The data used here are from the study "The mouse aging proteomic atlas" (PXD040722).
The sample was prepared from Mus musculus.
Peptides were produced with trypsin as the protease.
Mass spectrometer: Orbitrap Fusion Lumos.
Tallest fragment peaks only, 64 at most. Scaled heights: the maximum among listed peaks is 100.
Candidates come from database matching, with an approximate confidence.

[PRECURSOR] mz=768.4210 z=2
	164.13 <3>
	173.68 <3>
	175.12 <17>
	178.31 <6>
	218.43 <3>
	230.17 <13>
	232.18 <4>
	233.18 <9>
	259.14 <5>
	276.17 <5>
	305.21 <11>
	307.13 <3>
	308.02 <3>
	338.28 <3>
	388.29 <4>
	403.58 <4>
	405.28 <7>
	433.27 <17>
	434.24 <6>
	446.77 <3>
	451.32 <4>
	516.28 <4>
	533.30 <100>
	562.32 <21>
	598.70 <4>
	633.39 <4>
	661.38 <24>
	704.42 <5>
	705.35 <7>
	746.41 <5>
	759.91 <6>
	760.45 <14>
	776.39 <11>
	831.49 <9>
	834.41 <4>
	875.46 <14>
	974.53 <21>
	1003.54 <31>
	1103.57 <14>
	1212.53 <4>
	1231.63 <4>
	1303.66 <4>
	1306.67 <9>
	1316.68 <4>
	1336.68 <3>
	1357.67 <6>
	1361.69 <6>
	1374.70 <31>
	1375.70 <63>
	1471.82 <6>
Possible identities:
- [TMTpro]-QEVVAGDVGTTR | very high
Mods: a TMTpro tag on the N-terminus; Theoretical neutral mass: 1534.8276 Da; Mass error: -0.1 ppm; Intensity explained: 61%; Bonds covered: 9 of 11; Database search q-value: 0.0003; Precursor neutral mass: 1534.827 Da; Order not shown by the fragments: G6-D7, G9-T10
Annotated peaks:
y1	175.12
y2-NH3	259.14
y2	276.17
whole tag	305.21
a1	405.28
b1	433.27
y4	434.24
y5-NH3	516.28
y5	533.30
b2	562.32
a3	633.39
b3	661.38
y7	705.35
precursor-NH3 2+	759.91
b4	760.45
y8	776.39
b5	831.49
y9	875.46
y10	974.53
b7	1003.54
y11	1103.57